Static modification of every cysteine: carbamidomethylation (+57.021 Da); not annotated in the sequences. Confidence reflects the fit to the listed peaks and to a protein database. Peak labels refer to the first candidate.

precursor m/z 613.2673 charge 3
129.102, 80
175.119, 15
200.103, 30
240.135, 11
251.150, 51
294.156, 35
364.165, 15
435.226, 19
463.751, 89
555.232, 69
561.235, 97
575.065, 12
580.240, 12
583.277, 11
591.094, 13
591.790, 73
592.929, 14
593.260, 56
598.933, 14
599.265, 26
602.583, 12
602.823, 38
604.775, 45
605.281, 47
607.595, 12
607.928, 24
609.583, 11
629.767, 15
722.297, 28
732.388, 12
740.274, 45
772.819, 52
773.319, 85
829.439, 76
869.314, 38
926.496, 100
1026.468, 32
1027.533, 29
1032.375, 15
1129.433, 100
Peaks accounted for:
y3	364.165
y5	580.240
y6	740.274
y7	869.314
y8	1032.375
y9	1129.433
y12 2+	722.297
y13 2+	772.819
y14 3+	561.235
b2	294.156
a1	129.102
parent-NH3 3+	607.595
parent-NH3 3+ isotope	607.928
y13 2+ isotope	773.319
Call: (carb)-IHTGEKPYECSECGK - probable
Elemental formula: C75H116N22O28S2
Monoisotopic mass: 1836.7771 Da
Mass error: +1.6 ppm
Measured neutral mass: 1836.780 Da
Order taken from the database: G4-K6, S11-E12, C13-K15

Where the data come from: This one is from Homo sapiens. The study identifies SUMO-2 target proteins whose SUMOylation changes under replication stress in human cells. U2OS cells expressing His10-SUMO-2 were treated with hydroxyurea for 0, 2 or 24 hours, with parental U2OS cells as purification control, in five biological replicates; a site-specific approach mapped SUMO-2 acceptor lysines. Experimental condition: strain: U2OS; treatment: untreated; time: 0 h; extract: His10-SUMO-2 conjugate purification (denaturing). The enzyme used for digestion was trypsin. Ion dissociation was performed by HCD.